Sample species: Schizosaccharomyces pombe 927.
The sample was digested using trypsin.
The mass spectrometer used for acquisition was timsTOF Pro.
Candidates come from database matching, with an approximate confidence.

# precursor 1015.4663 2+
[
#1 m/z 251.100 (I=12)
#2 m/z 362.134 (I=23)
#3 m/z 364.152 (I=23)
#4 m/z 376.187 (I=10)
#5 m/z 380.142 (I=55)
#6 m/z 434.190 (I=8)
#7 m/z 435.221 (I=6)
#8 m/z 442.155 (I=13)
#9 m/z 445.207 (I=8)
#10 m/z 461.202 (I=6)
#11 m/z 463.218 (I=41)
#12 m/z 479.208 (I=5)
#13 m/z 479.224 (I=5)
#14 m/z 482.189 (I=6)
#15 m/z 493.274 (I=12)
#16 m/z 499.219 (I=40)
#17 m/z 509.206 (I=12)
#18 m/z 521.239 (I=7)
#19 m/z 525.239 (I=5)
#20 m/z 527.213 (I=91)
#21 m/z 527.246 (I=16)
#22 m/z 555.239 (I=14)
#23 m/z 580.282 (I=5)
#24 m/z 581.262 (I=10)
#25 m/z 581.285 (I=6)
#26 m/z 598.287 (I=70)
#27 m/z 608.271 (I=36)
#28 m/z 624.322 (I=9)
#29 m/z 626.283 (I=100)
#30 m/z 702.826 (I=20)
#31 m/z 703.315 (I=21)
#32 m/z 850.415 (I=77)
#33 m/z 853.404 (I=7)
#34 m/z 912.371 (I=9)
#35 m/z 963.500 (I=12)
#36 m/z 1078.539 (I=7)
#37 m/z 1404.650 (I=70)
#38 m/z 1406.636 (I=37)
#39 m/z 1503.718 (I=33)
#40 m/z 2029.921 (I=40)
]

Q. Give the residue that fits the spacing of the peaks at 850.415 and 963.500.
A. The observed gap, 113.085, agrees with the residue mass of leucine or isoleucine (L/I), 113.084.

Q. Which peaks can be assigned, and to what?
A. 493.274 y4+; 624.322 y5+ +M; 850.415 y7+ +PE; 963.500 y8+ +I; 1404.650 y12+; 702.826 y12++; 1503.718 y13+ +V; 251.100 b2+ +YS; 380.142 b3+ +E; 527.213 b4+ +F; 626.283 b5+ +V; 1406.636 b12+; 362.134 b3-H2O+; 509.206 b4-H2O+; 608.271 b5-H2O+; 499.219 a4+; 598.287 a5+; 2029.921 precursor+; 364.152 int(SEF); 376.187 int(EFV); 442.155 int(PDDN); 463.218 int(SEFV); 555.239 int(PDDNI)

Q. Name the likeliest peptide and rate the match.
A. YSEFVPDDNIPEMFQAK - firm, 99%

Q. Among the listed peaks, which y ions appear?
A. y4, y5, y7, y8, y12 and y13.

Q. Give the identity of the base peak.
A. The peak at m/z 626.283 comes from b5+, that is, the first 5 residues (YSEFV), charge 1+.

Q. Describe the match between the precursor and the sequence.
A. The calculated m/z equals 1015.4642; accordingly, the error equals +2.0 ppm.

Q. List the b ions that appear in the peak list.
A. b2, b3, b4, b5 and b12.